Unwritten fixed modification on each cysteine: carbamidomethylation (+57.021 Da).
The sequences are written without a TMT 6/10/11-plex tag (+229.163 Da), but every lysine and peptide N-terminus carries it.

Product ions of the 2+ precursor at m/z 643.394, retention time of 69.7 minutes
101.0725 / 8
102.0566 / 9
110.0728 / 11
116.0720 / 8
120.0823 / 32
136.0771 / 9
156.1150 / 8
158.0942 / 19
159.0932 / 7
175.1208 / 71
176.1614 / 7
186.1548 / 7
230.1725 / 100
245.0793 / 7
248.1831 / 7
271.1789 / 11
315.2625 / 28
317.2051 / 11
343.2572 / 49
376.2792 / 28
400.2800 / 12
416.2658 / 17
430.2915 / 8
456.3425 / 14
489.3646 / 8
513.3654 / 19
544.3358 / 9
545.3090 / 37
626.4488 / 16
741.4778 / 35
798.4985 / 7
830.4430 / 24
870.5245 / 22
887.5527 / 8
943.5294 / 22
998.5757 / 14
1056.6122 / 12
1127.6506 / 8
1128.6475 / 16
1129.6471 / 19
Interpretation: LLGLDEQLR (0.99)
Mods: only the fixed ones | Formula: C54[13C]4H101N14[15N]O17 | Bonds covered: 8 of 8
What each peak is:
101.0725 → Q immonium
102.0566 → E immonium
158.0942 → y1-NH3
175.1208 → y1
230.1725 → whole tag
245.0793 → int DE
271.1789 → y2-NH3
315.2625 → a1
343.2572 → b1
416.2658 → y3
456.3425 → b2
513.3654 → b3
545.3090 → y4
626.4488 → b4
741.4778 → b5
830.4430 → y7
870.5245 → b6
943.5294 → y8
998.5757 → b7

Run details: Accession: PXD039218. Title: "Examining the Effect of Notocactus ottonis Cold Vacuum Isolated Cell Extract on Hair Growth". Recorded for this sample: organism: Mus musculus; material: skin; treatment: vehicle (propylene glycol, ethanol, water); time: 1 week; fraction: 4. Peptides were generated by digestion with trypsin. These are HCD spectra acquired on Q Exactive.